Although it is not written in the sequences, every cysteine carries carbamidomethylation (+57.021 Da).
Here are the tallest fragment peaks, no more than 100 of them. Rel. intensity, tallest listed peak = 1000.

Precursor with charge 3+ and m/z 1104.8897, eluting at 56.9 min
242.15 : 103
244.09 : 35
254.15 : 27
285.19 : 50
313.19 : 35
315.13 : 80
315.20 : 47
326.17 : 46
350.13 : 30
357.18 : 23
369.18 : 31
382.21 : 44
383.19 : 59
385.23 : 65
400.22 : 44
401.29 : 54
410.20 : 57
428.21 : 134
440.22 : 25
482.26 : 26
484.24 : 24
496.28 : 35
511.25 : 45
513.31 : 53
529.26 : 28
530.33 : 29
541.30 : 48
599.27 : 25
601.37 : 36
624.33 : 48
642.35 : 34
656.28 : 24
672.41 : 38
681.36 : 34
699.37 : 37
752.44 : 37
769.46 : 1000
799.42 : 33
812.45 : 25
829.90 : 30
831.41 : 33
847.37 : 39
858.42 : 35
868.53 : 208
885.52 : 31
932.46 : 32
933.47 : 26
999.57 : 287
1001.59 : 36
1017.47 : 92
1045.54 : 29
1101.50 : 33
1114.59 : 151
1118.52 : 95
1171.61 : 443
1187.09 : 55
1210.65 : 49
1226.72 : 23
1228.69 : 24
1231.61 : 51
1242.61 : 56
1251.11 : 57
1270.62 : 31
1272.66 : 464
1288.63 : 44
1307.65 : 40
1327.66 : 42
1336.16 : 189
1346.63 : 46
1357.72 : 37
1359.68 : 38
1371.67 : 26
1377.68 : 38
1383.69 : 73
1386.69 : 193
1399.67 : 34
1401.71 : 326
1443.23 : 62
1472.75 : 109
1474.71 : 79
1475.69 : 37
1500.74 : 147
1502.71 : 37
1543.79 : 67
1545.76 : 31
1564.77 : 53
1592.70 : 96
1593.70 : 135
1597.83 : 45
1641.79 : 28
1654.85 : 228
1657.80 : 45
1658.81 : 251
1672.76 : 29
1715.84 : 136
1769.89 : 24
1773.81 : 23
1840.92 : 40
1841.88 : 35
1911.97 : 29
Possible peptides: {"LAGADLTGLQNRFDADGPVETGDMVPAAELLR": "near certain, 99%"}
Mods: none; Molecular formula: C142H230N40O49S; Cleavages seen: 26 of 31; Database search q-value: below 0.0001; From protein: Magnesium chelatase (FRAAL6214, Q0RCI7); Position in protein: 375-406; Protein's organism: Frankia alni; Observed mass: 3311.647 Da
Assignments: {"769.46": "y7", "1272.66": "y12", "1171.61": "y11", "1401.71": "y13", "999.57": "y9", "1658.81": "b16", "1654.85": "y16", "868.53": "y8", "1386.69": "y26(2+)", "1336.16": "y25(2+)", "1114.59": "y10", "1715.84": "b17", "428.21": "b5", "1472.75": "b14", "242.15": "b3", "315.13": "internal AGAD", "1383.69": "y13-H2O", "1543.79": "b15", "385.23": "y7(2+)", "1443.23": "y27(2+)", "383.19": "internal GPVE", "1251.11": "y23(2+)", "410.20": "b5-H2O", "1242.61": "y23-NH3(2+)", "1187.09": "y22(2+)", "401.29": "y3", "513.31": "y4-NH3", "1564.77": "y30(2+)", "285.19": "a4", "1210.65": "b12", "541.30": "b6", "624.33": "b7-H2O", "326.17": "internal PVE", "1597.83": "y15", "400.22": "a5", "1327.66": "y25-NH3(2+)", "1307.65": "y24(2+)", "1840.92": "y18", "1377.68": "y26-H2O(2+)", "672.41": "y6", "1357.72": "b13", "699.37": "b8", "752.44": "y7-NH3", "601.37": "y5", "244.09": "internal GAD", "313.19": "b4", "858.42": "b17(2+)", "642.35": "b7", "681.36": "b8-H2O", "799.42": "y15(2+)", "369.18": "internal DGPV", "829.90": "b16(2+)", "530.33": "y4", "1911.97": "b19", "1641.79": "b16-NH3", "254.15": "internal GPV", "482.26": "internal PAAEL", "812.45": "b9", "599.27": "internal PVETGD", "484.24": "internal PVETG", "1769.89": "y17", "357.18": "internal GADL"}

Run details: The analysed material came from Frankia alni ACN14a. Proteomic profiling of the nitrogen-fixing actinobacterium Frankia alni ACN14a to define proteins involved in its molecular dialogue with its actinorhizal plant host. Proteins briefly run into SDS-PAGE, excised as a single band, trypsin-digested; peptides analysed by nanoLC-MS/MS on a Q Exactive HF. The sample: strain: ACN14a. Digestion protease: trypsin.